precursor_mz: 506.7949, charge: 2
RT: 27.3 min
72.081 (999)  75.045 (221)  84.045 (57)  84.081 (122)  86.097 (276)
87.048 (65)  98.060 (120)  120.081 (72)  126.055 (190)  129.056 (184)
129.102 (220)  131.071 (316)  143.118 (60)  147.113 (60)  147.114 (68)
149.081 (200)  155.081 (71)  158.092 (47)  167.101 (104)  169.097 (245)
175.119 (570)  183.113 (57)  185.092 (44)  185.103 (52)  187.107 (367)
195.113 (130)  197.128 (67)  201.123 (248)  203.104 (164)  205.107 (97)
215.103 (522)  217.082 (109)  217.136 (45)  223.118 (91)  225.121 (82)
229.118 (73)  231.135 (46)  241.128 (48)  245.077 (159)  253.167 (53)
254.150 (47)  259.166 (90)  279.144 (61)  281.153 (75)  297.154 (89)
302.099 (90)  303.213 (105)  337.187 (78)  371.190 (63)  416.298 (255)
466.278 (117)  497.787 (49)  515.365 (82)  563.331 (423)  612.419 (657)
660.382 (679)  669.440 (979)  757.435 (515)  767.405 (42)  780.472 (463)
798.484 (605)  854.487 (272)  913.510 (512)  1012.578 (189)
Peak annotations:
  175.12 y1 +R
  303.21 y2 +K
  416.30 y3 +L
  515.37 y4 +V
  612.42 y5 +P
  669.44 y6 +G
  798.48 y7 +E
  913.51 y8 +D
  215.10 b2 +VD
  158.09 y1-NH3
  780.47 y7-H2O
  187.11 a2
  497.79 p-H2O(2+)
  1012.58 p
  155.08 internal GP
  197.13 internal PV
  217.08 internal DE-CO
  245.08 internal DE
  254.15 internal GPV
  302.10 internal DEG
  72.08 imm(V)
  84.05 imm(E-H2O)
  84.08 imm(K-NH3)
  86.10 imm(L/I)
Match: VDEGPVLKR (0.99)
Modified residues: none | Precursor error: +3.9 ppm | Explained intensity: 56% | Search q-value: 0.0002 | From protein: Large ribosomal subunit protein uL22c (rpl22, Q6YXK7) | Observed mass: 1011.575 Da | Residues whose order the peaks leave open: none

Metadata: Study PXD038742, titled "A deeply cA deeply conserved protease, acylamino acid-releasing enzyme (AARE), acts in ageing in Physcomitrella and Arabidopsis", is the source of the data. Experimental condition: organism: Physcomitrella patens. The digest was prepared with trypsin. Run on Q Exactive.